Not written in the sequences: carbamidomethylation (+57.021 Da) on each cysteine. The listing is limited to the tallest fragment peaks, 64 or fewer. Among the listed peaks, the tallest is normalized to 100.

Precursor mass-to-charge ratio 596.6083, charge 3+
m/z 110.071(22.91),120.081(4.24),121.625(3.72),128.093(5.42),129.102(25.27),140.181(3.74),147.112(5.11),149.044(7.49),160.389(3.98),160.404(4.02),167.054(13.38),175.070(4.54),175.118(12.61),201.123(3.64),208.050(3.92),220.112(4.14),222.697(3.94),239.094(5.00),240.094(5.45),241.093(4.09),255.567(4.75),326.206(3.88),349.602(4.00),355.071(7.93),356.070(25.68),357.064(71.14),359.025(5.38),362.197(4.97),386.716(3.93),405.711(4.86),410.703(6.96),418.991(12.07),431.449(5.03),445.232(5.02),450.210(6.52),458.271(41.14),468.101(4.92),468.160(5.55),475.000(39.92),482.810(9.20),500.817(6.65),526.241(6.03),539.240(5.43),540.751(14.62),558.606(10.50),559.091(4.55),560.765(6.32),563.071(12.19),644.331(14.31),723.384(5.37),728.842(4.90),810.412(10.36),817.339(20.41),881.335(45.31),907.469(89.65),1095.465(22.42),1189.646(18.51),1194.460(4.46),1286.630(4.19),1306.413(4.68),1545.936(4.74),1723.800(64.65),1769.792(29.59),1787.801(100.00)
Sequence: SSGRSGSM(+15.99)DPSGAHPSVR (fairly high, 90%)
Formula: C69H114N26O28S; Calculated monoisotopic mass: 1786.8017 Da; Precursor mass error: +0.8 ppm; Share of listed intensity explained: 40%; Bonds covered: 6 of 17; From protein: KH domain-containing, RNA-binding, signal transduction-associated protein 1 (KHDRBS1, Q07666); Protein positions: 14-31; Species: Homo sapiens; Measured neutral mass: 1786.803 Da
Labelled peaks: {"110.071": "immonium H", "175.070": "b2", "175.118": "y1", "362.197": "y7 2+", "405.711": "y8 2+", "445.232": "y9-H2O 2+", "458.271": "y4", "723.384": "y7", "810.412": "y8", "817.339": "b9-CH4SO", "881.335": "b9", "907.469": "y9", "1787.801": "parent"}

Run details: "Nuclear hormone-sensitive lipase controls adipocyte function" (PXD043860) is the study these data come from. organism=Homo sapiens. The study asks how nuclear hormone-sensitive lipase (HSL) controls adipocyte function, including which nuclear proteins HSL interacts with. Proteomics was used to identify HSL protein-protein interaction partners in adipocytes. Enzyme: trypsin. The instrument in this experiment was Q Exactive. The software merged each recognised isotope cluster into one peak at charge 1.